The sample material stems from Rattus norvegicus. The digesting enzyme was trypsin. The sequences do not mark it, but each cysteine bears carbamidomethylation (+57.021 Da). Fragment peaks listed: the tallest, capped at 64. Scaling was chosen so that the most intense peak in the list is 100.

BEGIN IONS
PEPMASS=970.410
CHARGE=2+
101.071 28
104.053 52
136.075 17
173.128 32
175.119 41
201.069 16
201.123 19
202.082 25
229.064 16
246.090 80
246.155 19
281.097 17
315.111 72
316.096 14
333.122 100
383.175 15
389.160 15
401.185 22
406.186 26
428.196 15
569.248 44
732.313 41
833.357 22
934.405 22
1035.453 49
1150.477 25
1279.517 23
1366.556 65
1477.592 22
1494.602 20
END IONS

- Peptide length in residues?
  It has 16 residues.

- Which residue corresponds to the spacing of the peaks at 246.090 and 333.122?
  gap=87.032; residue=serine (S); residue mass=87.032

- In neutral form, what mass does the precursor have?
  By the relation M = (m/z − 1.00728) × 2, M is 1938.805 Da.

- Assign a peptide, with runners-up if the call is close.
  MNSLQSEDTTTYYCAR (confident)

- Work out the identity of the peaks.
  101.071 (imm. Q) | 104.053 (imm. M) | 136.075 (imm. Y) | 173.128 (int. SL-CO) | 175.119 (y_1+) | 201.123 (int. SL) | 202.082 (int. NS) | 229.064 (b_2-NH3+) | 246.090 (b_2+) | 246.155 (y_2+) | 315.111 (b_3-H2O+) | 316.096 (b_3-NH3+) | 333.122 (b_3+) | 389.160 (y_3-NH3+) | 406.186 (y_3+) | 428.196 (b_4-H2O+) | 569.248 (y_4+) | 732.313 (y_5+) | 833.357 (y_6+) | 934.405 (y_7+) | 1035.453 (y_8+) | 1150.477 (y_9+) | 1279.517 (y_10+) | 1366.556 (y_11+) | 1477.592 (y_12-NH3+) | 1494.602 (y_12+)

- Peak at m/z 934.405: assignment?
  That peak, m/z 934.405, is y_7+: the last 7 residues (TTYYCAR), charge 1+.

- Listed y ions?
  y1, y2, y3, y4, y5, y6, y7, y8, y9, y10, y11 and y12.

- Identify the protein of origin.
  Ig-like domain-containing protein (A0ABK0LCG6), residues 82 to 97.

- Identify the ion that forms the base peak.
  The signal at m/z 333.122 is annotated b_3+: the first 3 residues (MNS), charge 1+.